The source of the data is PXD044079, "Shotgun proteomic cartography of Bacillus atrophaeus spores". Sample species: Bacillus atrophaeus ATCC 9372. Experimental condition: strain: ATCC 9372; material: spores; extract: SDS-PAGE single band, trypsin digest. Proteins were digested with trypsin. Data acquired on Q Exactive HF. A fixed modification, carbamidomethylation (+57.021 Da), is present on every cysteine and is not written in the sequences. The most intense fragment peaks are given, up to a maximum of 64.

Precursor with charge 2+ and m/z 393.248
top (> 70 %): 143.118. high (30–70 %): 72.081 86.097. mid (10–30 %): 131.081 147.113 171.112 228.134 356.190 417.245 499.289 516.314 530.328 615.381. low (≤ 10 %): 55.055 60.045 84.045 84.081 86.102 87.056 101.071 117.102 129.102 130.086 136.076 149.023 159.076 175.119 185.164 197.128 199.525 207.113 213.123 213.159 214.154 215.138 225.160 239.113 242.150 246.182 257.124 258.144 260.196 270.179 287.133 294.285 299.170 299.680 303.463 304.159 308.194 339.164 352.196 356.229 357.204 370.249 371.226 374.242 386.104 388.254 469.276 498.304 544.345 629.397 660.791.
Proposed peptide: GLVQQIK (prob. 99%)
Mods: none
Elemental formula: C35H64N10O10
Explained intensity: 76%
Cleavages seen: 5 of 6
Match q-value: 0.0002
Source protein: 6-phospho-beta-glucosidase (BATR1942_17235, A0ABM5M2X5)
Location: 378-384
Species: Bacillus atrophaeus
Residues whose order the peaks leave open: G1-L2
Peak labels:
Imm-V	72.081
Imm-Q-17	84.045
Imm-K-17	84.081
Imm-L/I	86.097
Imm-Q	101.071
y1-18	129.102
y1-17	130.086
a2	143.118
y1	147.113
b2	171.112
int LV-28	185.164
int LV	213.159
int QI-28	214.154
int VQ	228.134
int QI	242.150
int QQ	257.124
y2	260.196
b3	270.179
y5-17^2	299.680
y5^2	308.194
int VQQ	356.190
y3-17	371.226
y3	388.254
int LVQQ	469.276
y4-18	498.304
y4-17	499.289
y4	516.314
y5	615.381
Further peaks fit a co-eluting peptide: SAVLIER, 2+, precursor 394.24. Ions: b2 159.076, y1 175.119, b3 258.144, y2 304.159, y3 417.245, y4 530.328, y5 629.397